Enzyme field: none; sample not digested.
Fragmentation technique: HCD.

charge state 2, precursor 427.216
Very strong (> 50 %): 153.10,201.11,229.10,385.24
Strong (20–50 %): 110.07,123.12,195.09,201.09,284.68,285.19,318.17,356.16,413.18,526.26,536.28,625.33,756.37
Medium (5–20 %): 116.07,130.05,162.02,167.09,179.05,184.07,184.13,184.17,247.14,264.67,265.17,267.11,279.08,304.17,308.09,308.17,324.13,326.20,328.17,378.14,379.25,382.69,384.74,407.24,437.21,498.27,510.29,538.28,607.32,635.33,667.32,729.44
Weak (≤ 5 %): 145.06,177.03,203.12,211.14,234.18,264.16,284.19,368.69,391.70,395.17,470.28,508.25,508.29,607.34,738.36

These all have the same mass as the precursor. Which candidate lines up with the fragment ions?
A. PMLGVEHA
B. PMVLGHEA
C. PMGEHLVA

Candidate B, PMVLGHEA. Looking at matched b and y ions, we get 6 for A, 11 for B and 4 for C.

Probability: 99%
Ions assigned: 356.16 (y3+ +HEA), 413.18 (y4+ +G), 526.26 (y5+ +L), 625.33 (y6+ +V), 756.37 (y7+ +M), 229.10 (b2+ +PM), 328.17 (b3+ +V), 498.27 (b5+ +LG), 635.33 (b6+ +H), 318.17 (b6++), 382.69 (b7++ +E), 201.09 (y2-H2O+), 395.17 (y4-H2O+), 508.25 (y5-H2O+), 607.32 (y6-H2O+), 738.36 (y7-H2O+), 201.11 (a2+), 470.28 (a5+), 607.34 (a6+), 167.09 (internal-GH-CO), 195.09 (internal-GH), 267.11 (internal-HE), 308.17 (internal-LGH), 324.13 (internal-GHE), 407.24 (internal-VLGH), 437.21 (internal-LGHE), 110.07 (immonium H)